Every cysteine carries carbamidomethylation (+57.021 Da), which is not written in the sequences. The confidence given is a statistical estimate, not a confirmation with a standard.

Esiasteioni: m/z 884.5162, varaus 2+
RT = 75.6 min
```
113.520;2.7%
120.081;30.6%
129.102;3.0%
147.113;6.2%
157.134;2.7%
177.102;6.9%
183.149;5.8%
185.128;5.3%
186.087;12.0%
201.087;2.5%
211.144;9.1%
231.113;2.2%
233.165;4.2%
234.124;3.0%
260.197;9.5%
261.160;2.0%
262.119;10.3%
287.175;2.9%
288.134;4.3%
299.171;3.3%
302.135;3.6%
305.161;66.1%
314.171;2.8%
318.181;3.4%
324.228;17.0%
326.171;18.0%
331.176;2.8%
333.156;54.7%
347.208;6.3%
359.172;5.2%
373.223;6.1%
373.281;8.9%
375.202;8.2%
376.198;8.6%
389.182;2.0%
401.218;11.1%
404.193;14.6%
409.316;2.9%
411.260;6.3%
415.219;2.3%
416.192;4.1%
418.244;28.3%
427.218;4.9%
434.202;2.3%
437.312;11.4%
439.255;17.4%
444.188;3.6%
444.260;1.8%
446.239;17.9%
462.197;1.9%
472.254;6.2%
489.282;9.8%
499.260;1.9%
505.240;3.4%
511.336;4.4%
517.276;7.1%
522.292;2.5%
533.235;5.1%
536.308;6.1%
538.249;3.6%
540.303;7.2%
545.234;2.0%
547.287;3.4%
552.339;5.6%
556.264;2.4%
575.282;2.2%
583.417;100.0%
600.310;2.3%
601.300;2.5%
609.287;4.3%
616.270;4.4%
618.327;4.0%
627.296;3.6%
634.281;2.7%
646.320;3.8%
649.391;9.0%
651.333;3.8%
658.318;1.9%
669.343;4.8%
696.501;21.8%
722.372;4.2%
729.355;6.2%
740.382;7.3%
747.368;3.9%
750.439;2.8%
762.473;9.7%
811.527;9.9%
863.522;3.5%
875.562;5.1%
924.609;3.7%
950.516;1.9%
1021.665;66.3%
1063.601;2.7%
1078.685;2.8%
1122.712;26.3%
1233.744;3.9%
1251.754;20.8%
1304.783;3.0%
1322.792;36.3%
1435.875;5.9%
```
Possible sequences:
- AGGFIAETPIDIPIILK 0.99
Mods: none
Precursor error: -0.2 ppm
Intensity explained: 77%
Bond coverage: 13 of 16
Species: Dehalobacter restrictus
Peak labels: Imm-F at 120.081 | y1-18 at 129.102 | y1 at 147.113 | internal IA-28 at 157.134 | internal PI-28 at 183.149 | internal IA at 185.128 | b3 at 186.087 | internal AE at 201.087 | internal PI at 211.144 | internal FI-28 at 233.165 | y2 at 260.197 | internal FI at 261.160 | internal GGF at 262.119 | internal AET at 302.135 | a4 at 305.161 | internal IAE at 314.171 | internal GFI at 318.181 | internal IPI at 324.228 | internal PID at 326.171 | b4 at 333.156 | y3 at 373.281 | internal GGFI at 375.202 | internal IAET at 415.219 | a5 at 418.244 | internal TPID at 427.218 | internal IPII at 437.312 | internal PIDI at 439.255 | b5 at 446.239 | a6 at 489.282 | y9(2+) at 511.336 | b6 at 517.276 | internal PIDIP at 536.308 | y5 at 583.417 | a7 at 618.327 | b7 at 646.320 | internal PIDIPI at 649.391 | y6 at 696.501 | b8-18 at 729.355 | b8 at 747.368 | y7 at 811.527 | y8 at 924.609 | y9 at 1021.665 | y10 at 1122.712 | y11-18 at 1233.744 | y11 at 1251.754 | y12-18 at 1304.783 | y12 at 1322.792 | y13 at 1435.875

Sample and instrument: Sample: Dehalobacter restrictus. Sonication lysis, ultracentrifugation into soluble and membrane fractions, RapiGest, reduction/alkylation, Trypsin/LysC digestion, C18 stage tip; nanoLC C18 150 min gradient on Orbitrap Exploris 480, DDA top10 HCD. The proteins underwent trypsin digestion. MS instrument: Orbitrap Exploris 480 | fragmentation: HCD.